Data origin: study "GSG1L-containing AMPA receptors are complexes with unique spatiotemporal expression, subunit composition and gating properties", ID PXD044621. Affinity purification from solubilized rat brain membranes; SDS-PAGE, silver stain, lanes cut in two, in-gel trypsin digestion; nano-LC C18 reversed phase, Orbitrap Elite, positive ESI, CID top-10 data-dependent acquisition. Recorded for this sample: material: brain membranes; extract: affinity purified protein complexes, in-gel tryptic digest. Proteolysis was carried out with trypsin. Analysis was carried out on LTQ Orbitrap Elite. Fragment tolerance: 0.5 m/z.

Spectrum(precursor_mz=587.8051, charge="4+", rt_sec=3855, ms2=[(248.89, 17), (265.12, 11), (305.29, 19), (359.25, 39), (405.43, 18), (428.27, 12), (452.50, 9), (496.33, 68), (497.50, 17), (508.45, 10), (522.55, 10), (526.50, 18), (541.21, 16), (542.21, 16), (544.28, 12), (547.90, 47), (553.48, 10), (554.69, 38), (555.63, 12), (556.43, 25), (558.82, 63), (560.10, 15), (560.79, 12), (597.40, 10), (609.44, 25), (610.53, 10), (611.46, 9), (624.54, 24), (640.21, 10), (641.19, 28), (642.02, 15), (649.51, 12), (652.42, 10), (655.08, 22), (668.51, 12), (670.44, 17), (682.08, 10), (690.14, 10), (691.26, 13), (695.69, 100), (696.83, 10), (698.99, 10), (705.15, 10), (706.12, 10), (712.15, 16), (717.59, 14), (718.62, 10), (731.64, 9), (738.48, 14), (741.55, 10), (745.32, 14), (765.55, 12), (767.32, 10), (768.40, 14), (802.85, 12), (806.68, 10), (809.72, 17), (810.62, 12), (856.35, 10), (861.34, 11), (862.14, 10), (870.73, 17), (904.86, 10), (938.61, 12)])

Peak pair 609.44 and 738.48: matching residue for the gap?
The separation is 129.04, consistent with glutamate (E) at residue mass 129.04.

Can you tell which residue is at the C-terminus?
R, that is, arginine.

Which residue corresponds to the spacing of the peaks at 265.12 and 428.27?
The residue matching the gap of 163.15 is tyrosine (Y), residue mass 163.06.

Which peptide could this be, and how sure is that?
{"(fo)-VHYLEQQNKEIEAEIHALR": "85%"}

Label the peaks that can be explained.
695.69 is y17^3, 496.33 is y4, 359.25 is y3, 609.44 is y5, 655.08 is y11^2, 526.50 is y9^2, 405.43 is y7^2, 248.89 is y4^2, 670.44 is b5, 497.50 is y4 isotope, 870.73 is b14^2, 712.15 is y12^2, 738.48 is y6, 649.51 is b10^2, 938.61 is y8, 428.27 is b3, 265.12 is b2, 610.53 is y5 isotope

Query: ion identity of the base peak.
The peak at m/z 695.69 is y17^3: the last 17 residues (YLEQQNKEIEAEIHALR), charge 3+.